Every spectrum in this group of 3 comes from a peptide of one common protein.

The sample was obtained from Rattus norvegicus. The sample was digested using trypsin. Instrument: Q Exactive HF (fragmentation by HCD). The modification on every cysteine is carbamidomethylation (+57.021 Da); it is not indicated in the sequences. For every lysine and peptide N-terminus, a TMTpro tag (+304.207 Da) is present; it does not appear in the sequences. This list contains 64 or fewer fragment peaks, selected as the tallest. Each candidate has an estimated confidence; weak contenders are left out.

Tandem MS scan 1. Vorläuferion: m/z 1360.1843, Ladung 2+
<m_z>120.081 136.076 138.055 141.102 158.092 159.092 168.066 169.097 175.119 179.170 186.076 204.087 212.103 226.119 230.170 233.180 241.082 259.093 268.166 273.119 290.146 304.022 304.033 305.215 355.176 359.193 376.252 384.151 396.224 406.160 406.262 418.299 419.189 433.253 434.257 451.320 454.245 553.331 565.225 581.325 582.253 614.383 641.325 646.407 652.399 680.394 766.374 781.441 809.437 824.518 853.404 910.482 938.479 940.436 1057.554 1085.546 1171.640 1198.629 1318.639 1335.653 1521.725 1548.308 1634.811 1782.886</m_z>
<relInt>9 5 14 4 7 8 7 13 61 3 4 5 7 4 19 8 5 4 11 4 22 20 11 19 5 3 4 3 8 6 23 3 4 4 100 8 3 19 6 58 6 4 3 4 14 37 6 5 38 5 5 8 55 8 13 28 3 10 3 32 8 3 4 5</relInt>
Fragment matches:
120.08  imm(F)
136.08  imm(Y)
141.10  internal PA-CO
158.09  y1-NH3
159.09  imm(W)
169.10  internal PA
175.12  y1
241.08  internal EE-H2O
259.09  internal EE
268.17  internal PAV
273.12  y2-NH3
290.15  y2
305.22  cleaved tag
355.18  internal WPA
359.19  internal SSAL
396.22  internal PAVQ
406.16  internal EEF
406.26  a1
419.19  y3
434.26  b1
454.25  internal WPAV
553.33  a2
565.23  y4-NH3
581.33  b2
582.25  y4
652.40  a3
680.39  b3
766.37  y6
781.44  a4
809.44  b4
853.40  y7
910.48  a5
938.48  b5
940.44  y8
1057.55  a6
1085.55  b6
1198.63  b7
1318.64  y12-NH3
1335.65  y12
1521.73  y13
1634.81  y14
Candidate: EFVEEFIWPAVQSSALYEDR - 99%

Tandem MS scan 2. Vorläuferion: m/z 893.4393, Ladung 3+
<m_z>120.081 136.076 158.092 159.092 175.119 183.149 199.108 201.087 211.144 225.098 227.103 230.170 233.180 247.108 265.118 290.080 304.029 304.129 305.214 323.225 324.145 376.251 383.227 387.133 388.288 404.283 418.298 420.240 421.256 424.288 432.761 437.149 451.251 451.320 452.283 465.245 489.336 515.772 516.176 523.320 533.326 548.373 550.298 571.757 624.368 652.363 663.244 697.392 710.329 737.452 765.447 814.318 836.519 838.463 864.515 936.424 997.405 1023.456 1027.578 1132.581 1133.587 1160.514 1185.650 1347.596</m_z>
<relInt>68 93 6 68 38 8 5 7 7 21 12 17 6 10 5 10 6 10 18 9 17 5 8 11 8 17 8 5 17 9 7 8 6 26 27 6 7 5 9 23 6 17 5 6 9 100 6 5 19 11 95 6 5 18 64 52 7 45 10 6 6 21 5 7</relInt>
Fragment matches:
120.08  imm(F)
136.08  imm(Y)
158.09  y1-NH3
159.09  imm(W)
175.12  y1
199.11  internal PE-CO
201.09  internal AE
225.10  internal HS
227.10  internal PE
247.11  internal YT-H2O
265.12  internal YT
290.08  internal EC
305.21  cleaved tag
324.15  internal WH
387.13  internal PEC
421.26  y3
424.29  a1
437.15  internal CEF
452.28  b1
516.18  internal PECE
523.32  b2
550.30  y4
571.76  y9-H2O^2+
624.37  a3
652.36  b3
663.24  internal PECEF
710.33  y5
737.45  a4
765.45  b4
836.52  a5
864.52  b5
936.42  y7
1023.46  y8
1027.58  b6
1160.51  y9
1185.65  b8
Candidate: FAELVYTGFWHSPECEFVR - 99%

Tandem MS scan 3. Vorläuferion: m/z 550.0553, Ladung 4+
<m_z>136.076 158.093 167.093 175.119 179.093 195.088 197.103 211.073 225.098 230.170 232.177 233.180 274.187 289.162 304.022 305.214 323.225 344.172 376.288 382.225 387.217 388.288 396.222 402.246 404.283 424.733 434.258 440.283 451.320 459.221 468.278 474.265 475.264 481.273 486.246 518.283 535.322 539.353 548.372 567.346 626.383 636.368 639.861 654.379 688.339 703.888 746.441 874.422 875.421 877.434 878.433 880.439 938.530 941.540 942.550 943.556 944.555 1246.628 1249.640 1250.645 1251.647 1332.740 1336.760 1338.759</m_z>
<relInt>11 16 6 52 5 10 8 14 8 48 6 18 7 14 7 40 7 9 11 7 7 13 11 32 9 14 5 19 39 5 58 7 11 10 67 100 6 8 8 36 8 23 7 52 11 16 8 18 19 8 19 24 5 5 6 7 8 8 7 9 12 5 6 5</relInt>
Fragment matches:
136.08  imm(Y)
158.09  y1-NH3
175.12  y1
274.19  y2
305.21  cleaved tag
387.22  b4-H2O^2+
396.22  b4^2+
402.25  y3
424.73  b5^2+
440.28  a1
468.28  b1
539.35  a2
567.35  b2
626.38  a3
636.37  b3-H2O
639.86  y9^2+
654.38  b3
688.34  y6
703.89  y11^2+
Candidate: YVSHGATGKGNDQVR - 99%

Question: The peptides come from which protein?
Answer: Argininosuccinate synthase (Ass1, P09034).

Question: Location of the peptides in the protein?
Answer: EFVEEFIWPAVQSSALYEDR (67-86), YVSHGATGKGNDQVR (113-127), FAELVYTGFWHSPECEFVR (317-335).

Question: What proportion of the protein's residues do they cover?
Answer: Residues covered: 54; residues in the protein: 412; coverage: 13%.